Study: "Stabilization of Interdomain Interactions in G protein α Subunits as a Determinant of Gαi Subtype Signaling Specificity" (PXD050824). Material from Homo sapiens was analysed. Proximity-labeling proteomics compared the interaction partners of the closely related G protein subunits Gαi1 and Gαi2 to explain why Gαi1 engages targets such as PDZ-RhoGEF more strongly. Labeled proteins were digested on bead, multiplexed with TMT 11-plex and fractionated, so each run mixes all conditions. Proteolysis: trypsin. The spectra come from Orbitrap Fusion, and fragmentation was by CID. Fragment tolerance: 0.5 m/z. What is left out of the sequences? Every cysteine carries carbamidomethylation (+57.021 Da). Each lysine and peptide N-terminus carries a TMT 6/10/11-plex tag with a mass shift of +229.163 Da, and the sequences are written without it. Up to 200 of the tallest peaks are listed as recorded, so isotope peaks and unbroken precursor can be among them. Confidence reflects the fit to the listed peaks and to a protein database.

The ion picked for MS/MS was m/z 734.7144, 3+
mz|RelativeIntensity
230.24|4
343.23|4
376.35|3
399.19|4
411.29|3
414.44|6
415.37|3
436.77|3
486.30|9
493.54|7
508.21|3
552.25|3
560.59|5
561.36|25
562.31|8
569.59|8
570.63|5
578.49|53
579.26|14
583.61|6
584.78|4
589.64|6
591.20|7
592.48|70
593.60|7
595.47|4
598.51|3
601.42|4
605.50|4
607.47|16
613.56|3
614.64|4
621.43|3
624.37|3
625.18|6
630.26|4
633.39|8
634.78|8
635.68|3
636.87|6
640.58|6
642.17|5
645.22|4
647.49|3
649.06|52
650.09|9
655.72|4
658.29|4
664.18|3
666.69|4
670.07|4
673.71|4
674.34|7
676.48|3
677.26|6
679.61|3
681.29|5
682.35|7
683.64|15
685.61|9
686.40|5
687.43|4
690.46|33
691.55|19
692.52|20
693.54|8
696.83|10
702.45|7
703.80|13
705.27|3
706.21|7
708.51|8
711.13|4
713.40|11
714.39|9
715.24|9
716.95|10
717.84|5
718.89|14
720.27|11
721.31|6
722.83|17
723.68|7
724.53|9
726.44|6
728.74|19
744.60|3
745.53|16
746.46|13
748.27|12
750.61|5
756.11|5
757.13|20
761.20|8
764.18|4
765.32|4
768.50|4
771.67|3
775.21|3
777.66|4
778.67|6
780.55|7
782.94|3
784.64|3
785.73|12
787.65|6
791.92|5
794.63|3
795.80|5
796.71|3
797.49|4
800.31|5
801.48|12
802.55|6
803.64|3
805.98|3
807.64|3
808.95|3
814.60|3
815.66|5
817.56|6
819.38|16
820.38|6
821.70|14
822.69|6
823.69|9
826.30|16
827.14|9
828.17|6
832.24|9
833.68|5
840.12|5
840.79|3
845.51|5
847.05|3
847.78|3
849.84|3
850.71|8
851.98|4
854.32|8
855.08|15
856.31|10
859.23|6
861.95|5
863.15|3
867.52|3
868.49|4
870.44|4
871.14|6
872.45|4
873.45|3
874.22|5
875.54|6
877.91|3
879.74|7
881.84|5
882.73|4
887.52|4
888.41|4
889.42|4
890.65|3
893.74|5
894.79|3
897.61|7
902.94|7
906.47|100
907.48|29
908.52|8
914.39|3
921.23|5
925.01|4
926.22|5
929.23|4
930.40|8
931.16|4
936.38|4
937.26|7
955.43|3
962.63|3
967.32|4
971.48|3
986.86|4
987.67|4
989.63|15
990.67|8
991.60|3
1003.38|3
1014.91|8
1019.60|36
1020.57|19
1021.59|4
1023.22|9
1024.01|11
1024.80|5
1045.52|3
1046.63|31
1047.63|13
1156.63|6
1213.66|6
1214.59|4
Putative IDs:
1. LAFPSPFGHLSEGFSHSR (0.99)
PTMs: only the fixed ones
Chemical formula: C99[13C]4H149N26[15N]O27
Monoisotopic mass: 2201.1221 Da
Mass error: -0.3 ppm
Bonds covered: 11 of 17
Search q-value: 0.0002
Assigned peaks:
y4	486.30
y5	633.39
y6	690.46
y7	819.38
y8	906.47
y9	1019.60
y10	1156.63
y10²⁺	578.49
y11	1213.66
y11²⁺	607.47
y15²⁺	821.70
b2	414.44
b3	561.36
b5	745.53
b7	989.63
b8	1046.63
b9²⁺	592.48
b10²⁺	649.06
b11²⁺	692.52
b12²⁺	757.13
b13²⁺	785.73
b11-H2O²⁺	683.64
b3 iso1	562.31
y6 iso1	691.55
y7 iso1	820.38
y8 iso1	907.48
b7 iso1	990.67
y9 iso1	1020.57
b8 iso1	1047.63
y11 iso1	1214.59